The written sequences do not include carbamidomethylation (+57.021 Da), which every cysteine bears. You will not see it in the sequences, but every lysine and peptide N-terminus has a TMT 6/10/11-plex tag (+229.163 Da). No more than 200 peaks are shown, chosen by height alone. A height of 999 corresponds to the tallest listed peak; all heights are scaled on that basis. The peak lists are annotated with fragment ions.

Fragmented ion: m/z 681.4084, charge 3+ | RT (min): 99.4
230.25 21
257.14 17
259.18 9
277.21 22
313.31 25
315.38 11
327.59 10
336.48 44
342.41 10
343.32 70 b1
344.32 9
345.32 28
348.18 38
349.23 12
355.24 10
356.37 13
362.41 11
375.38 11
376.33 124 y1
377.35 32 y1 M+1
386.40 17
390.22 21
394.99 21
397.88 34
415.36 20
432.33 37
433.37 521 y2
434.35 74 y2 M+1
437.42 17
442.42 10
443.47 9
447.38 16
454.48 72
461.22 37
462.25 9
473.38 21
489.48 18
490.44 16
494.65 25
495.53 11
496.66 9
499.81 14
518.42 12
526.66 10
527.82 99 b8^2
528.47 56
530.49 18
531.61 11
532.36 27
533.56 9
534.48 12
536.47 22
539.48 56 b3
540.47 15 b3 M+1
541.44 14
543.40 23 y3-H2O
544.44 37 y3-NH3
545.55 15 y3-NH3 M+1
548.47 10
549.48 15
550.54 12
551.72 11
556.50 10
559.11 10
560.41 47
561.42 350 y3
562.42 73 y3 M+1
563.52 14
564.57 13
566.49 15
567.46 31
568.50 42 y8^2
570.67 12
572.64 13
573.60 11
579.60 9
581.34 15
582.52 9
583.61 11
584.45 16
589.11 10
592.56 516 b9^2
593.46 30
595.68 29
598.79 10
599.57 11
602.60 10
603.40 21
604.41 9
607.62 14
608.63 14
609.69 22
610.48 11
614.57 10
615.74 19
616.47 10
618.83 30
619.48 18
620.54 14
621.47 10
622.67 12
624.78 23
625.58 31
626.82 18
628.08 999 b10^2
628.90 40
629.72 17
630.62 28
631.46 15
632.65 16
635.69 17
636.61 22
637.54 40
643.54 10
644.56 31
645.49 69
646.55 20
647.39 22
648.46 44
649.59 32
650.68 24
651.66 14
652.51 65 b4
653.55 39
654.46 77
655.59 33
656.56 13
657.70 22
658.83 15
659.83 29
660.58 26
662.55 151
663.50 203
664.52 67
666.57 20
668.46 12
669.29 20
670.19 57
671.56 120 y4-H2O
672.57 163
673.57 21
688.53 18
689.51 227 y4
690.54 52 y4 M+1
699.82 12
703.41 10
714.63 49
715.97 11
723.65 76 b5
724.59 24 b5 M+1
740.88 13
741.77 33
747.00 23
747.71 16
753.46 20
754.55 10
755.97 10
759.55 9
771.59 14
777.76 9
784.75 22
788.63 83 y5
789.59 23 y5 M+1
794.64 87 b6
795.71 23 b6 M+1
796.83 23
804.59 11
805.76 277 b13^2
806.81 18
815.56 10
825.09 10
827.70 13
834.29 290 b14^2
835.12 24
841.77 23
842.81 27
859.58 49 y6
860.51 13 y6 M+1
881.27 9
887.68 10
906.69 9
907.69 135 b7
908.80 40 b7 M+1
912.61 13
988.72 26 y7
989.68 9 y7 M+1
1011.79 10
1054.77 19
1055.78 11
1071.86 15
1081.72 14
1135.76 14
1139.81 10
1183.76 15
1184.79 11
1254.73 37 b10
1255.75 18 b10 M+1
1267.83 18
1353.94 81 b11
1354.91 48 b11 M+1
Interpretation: IPVLAALM[Oxidation]EAVQQGK
Conf.: confident, 99%
Close rivals: nothing close
Mods: oxidation on M8
Error: +1.1 ppm
Bond coverage: 13 of 14
Precursor neutral mass: 2041.203 Da
Order not shown by the fragments: P2-V3

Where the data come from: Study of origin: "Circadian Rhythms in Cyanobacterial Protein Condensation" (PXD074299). Sampled organism(s): Synechococcus elongatus PCC 7942 = FACHB-805. Pellet and supernatant proteins chloroform-methanol extracted, trypsin digested, TMT labelled and fractionated; nano C18 Reprosil column, 180 min ACN gradient, Orbitrap Fusion Lumos DDA top20 HCD. Recorded for this sample: strain: PCC 7942; time: dusk; extract: insoluble pellet fraction. The proteins underwent trypsin digestion. The instrument in this experiment was Orbitrap Fusion Lumos; ions were fragmented by CID. The fragment scans are low resolution (about ±0.5 m/z).